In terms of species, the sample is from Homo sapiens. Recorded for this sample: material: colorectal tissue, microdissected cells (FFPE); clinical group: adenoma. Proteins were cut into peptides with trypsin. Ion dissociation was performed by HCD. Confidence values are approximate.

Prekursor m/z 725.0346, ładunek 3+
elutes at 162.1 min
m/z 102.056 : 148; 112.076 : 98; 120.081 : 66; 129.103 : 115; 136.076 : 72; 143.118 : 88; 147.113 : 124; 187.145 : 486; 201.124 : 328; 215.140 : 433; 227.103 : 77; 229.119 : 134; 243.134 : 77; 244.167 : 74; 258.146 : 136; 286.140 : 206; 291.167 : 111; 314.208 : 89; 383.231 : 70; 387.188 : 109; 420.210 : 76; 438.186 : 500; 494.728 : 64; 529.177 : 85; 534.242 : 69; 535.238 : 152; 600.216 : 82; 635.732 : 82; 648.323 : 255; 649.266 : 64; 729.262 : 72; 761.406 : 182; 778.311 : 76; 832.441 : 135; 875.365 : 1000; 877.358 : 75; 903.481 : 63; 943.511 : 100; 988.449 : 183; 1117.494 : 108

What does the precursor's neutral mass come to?
Neutral mass: 2172.082 Da; formula: (m/z − 1.00728) × 3.

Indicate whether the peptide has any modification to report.
Yes, record acetylation on the N-terminus.

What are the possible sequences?
[Acetyl]-SLVSVTKEGLELPEDEEEK
Confidence: very strong
Close rivals: none

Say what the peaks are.
875.365 is y7, 438.186 is y7²⁺, 215.140 is a2, 201.124 is int VT, 988.449 is y8, 102.056 is a1, 258.146 is y2-H2O, 147.113 is y1, 129.103 is y1-H2O, 387.188 is y3-H2O, 1117.494 is y9, 943.511 is b9, 314.208 is a3, 600.216 is int PEDEE, 227.103 is int PE, 243.134 is b2, 778.311 is y6, 729.262 is int PEDEEE, 534.242 is y4, 649.266 is y5, 494.728 is y8²⁺

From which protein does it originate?
Heat shock protein HSP 90-beta (HSP90AB1, P08238), residues 532 to 550; it is shared, with other genes numbering 1.

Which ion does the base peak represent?
The peak at m/z 875.365 is y7: the last 7 residues (PEDEEEK), charge 1+.